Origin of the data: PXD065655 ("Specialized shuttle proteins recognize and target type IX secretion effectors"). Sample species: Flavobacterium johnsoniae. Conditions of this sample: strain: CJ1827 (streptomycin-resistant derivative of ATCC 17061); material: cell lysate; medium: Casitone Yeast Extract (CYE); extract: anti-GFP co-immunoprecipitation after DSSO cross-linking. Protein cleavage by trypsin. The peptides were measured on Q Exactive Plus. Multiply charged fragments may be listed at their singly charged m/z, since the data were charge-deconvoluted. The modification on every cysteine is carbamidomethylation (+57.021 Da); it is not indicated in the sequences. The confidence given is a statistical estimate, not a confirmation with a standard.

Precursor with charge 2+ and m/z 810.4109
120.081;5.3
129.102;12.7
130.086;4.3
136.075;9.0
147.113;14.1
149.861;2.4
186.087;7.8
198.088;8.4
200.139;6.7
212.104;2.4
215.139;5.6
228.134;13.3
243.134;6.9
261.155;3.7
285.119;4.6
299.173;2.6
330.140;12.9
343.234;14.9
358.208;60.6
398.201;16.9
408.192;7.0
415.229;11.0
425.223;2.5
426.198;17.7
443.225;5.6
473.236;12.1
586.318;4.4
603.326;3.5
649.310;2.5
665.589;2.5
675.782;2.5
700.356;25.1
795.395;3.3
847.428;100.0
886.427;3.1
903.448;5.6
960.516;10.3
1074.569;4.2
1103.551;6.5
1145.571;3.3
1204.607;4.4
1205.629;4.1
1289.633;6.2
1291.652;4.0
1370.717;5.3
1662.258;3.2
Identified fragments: 147.113 y1, 603.326 y5, 903.448 y8, 1103.551 y10, 1204.607 y11, 1291.652 y12, 228.134 b2, 129.102 y1-H2O, 130.086 y1-NH3, 586.318 y5-NH3, 886.427 y8-NH3, 443.225 y8-H2O++, 398.201 b4-H2O, 700.356 b7-NH3, 200.139 a2, 299.173 int(INA)
Plausible peptides: {"LNTSTSINADIDDLK": "high, 99%"}
Monoisotopic mass: 1618.8050 Da
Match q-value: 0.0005
Protein: Concanavalin A-like lectin/glucanases superfamily protein (SAMN05444388_105304, A0A1M5PB71)
Position in protein: 185-199
Protein's organism: Flavobacterium johnsoniae
Observed mass: 1618.807 Da